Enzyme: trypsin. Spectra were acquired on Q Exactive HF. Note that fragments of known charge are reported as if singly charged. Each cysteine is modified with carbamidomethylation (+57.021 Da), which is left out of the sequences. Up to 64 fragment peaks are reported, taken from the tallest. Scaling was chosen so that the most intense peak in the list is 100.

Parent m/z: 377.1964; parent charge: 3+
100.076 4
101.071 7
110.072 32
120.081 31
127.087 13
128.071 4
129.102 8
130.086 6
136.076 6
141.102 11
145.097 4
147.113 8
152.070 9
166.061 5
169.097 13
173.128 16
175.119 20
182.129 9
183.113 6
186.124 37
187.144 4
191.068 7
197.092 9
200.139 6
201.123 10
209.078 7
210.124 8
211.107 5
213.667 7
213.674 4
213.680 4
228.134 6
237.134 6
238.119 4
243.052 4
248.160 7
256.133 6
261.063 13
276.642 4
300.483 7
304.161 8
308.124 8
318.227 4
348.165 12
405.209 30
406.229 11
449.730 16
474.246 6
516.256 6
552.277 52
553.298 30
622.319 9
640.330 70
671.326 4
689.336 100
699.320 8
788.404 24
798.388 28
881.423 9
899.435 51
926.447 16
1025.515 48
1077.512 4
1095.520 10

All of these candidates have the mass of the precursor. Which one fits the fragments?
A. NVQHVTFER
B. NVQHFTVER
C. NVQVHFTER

C

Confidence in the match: 99%
Annotation:
y5: 689.336
y4: 552.277
y7-NH3: 899.435
a2: 186.124
imm H: 110.072
imm F: 120.081
y3: 405.209
y6: 788.404
y1: 175.119
y7-H2O^2: 449.730
b2-NH3: 197.092
y2: 304.161
imm Q: 101.071
int VH: 237.134
int VQ-CO: 200.139
int VQ: 228.134
y4^2: 276.642
y5-H2O: 671.326